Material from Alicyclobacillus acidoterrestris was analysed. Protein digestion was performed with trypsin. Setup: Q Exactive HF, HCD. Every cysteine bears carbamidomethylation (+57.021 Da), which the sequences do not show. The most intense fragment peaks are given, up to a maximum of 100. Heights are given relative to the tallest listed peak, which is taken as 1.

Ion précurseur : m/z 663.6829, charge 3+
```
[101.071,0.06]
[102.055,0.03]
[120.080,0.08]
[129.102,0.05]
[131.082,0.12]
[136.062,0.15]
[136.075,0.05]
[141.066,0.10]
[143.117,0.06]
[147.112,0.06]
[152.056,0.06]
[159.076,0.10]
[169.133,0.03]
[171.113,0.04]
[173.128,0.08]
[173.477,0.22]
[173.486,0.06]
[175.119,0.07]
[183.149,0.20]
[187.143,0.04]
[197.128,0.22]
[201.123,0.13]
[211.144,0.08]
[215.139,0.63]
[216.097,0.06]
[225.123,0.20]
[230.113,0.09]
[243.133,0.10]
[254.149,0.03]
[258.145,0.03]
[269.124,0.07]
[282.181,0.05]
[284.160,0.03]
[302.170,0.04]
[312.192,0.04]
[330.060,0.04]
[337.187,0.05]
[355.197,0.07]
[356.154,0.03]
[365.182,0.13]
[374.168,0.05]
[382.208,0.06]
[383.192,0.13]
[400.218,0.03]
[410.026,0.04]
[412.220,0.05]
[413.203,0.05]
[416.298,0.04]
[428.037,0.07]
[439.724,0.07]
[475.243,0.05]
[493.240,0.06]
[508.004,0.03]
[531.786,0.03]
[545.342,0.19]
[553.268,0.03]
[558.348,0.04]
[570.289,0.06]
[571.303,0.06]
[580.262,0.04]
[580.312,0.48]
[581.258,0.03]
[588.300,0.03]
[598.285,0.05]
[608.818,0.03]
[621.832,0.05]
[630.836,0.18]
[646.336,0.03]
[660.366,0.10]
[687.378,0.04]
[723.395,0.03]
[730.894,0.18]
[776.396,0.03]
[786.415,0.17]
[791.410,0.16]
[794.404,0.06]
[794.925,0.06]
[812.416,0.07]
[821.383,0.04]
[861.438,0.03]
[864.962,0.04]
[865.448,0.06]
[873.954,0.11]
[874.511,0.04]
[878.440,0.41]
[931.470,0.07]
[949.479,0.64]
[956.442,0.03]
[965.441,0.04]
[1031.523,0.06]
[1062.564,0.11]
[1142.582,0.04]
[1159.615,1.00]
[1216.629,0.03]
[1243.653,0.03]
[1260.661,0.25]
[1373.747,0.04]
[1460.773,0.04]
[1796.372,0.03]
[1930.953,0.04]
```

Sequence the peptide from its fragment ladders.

For precursor m/z 663.6829 and charge 3+: neutral mass 1988.027 Da.

From the C-terminus, the y series, with water plus one proton (19.018) as its origin:
y1 147.112: +128.094 = K
y3 416.298: +269.186 = a mass that would fit L/I + R
y4 545.342: +129.044 = E
y5 660.366: +115.024 = D
y6 791.410: +131.044 = M
y7 878.440: +87.030 = S
y8 949.479: +71.039 = A
y9 1062.564: +113.085 = L/I
y10 1159.615: +97.051 = P
y11 1260.661: +101.046 = T
y12 1373.747: +113.086 = L/I
y13 1460.773: +87.026 = S
End of the y ladder to MH+: 528.26 = an unassigned stretch

Putting the steps together: [gap 528.26]SLTPLASMDE[gap 269.186]K. This is not a full sequence. L stands for leucine or isoleucine, which have the same mass.

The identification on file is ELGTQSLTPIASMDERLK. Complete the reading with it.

528.26: ELGTQ, 528.254 by calculation
269.186: RL, 269.185 by calculation
Calculated mass 1988.025 Da; observed 1988.027 Da.

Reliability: very strong
Assignments: 147.112 = y1 | 416.298 = y3 | 545.342 = y4 | 660.366 = y5 | 791.410 = y6 | 878.440 = y7 | 439.724 = y7^2+ | 949.479 = y8 | 475.243 = y8^2+ | 1062.564 = y9 | 531.786 = y9^2+ | 1159.615 = y10 | 580.312 = y10^2+ | 1260.661 = y11 | 630.836 = y11^2+ | 1373.747 = y12 | 687.378 = y12^2+ | 1460.773 = y13 | 730.894 = y13^2+ | 794.925 = y14^2+ | 873.954 = y16^2+ | 243.133 = b2 | 129.102 = y1-H2O | 931.470 = y8-H2O | 1142.582 = y10-NH3 | 571.303 = y10-H2O^2+ | 621.832 = y11-H2O^2+ | 786.415 = y14-NH3^2+ | 865.448 = y16-NH3^2+ | 225.123 = b2-H2O | 383.192 = b4-H2O | 598.285 = b6-H2O | 812.416 = b8-H2O | 102.055 = a1 | 215.139 = a2 | 131.082 = internal GT-CO | 141.066 = internal GT-H2O | 143.117 = internal LG-CO | 159.076 = internal GT | 171.113 = internal LG | 173.128 = internal SL-CO | 183.149 = internal PI-CO | 201.123 = internal SL | 211.144 = internal PI | 216.097 = internal QS | 230.113 = internal TQ | 282.181 = internal PIA | 284.160 = internal SLT-H2O | 302.170 = internal SLT | 312.192 = internal LTP | 374.168 = internal GTQS | 400.218 = internal LGTQ | 101.071 = imm Q